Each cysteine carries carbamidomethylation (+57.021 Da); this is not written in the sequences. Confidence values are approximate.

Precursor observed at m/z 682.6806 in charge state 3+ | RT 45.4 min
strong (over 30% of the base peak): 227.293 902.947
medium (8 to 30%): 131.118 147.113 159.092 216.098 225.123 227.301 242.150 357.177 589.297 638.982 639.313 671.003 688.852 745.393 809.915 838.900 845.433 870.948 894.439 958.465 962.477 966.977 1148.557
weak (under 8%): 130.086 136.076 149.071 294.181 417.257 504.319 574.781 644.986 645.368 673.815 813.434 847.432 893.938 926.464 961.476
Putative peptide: LQDAEIARLM[Oxidation]EDLDRNK
How sure: confident, 99%
Runners-up: none
Elemental formula: C84H144N26O31S; Share of listed intensity explained: 55%; Bonds covered: 9 of 16; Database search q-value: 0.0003; From protein: Protein S100-A6 (S100A6, P06703); Measured neutral mass: 2045.020 Da
Peak labels:
902.947 y15 2+
870.948 y15-CH4SO 2+
242.150 b2
845.433 y14 2+
809.915 y13 2+
745.393 y12 2+
958.465 y16-NH3 2+
225.123 b2-NH3
688.852 y11 2+
894.439 y15-NH3 2+
357.177 b3
966.977 y16 2+
147.113 y1
130.086 y1-NH3
645.368 y5
813.434 y14-CH4SO 2+
893.938 y15-H2O 2+
417.257 y3
644.986 y16 3+

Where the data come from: Species: Homo sapiens. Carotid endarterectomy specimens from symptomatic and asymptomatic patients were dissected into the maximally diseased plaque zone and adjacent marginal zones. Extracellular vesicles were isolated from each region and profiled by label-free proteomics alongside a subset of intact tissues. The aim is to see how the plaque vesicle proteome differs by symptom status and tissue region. Protease used: trypsin. Data were collected with HCD fragmentation on Orbitrap Exploris 480.